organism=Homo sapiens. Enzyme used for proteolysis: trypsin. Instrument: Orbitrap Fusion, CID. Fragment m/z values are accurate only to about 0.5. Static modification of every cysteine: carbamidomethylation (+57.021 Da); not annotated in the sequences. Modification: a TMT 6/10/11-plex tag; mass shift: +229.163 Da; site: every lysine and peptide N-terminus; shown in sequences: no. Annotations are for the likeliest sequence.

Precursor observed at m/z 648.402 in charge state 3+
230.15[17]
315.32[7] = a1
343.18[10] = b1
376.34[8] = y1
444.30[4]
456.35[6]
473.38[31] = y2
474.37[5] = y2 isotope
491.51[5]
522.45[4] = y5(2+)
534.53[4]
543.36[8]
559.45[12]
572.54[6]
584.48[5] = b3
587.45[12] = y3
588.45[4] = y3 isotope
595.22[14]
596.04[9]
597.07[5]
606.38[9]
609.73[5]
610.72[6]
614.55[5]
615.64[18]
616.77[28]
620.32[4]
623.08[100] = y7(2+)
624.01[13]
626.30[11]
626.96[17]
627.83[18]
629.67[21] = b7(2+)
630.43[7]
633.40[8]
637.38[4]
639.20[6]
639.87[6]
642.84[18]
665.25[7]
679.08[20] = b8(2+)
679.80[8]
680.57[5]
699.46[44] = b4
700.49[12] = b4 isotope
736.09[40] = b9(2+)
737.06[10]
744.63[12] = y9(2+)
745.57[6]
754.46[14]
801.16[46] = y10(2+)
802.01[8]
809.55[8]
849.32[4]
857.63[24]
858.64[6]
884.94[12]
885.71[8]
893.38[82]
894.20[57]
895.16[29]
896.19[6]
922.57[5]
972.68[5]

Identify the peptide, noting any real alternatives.
* IIQDSNKVNPK (confidence 99%)

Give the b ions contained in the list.
b1, b3, b4, b7, b8 and b9.

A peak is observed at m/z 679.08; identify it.
Assignment for m/z 679.08: b8(2+), i.e. the first 8 residues (IIQDSNKV), charge 2+.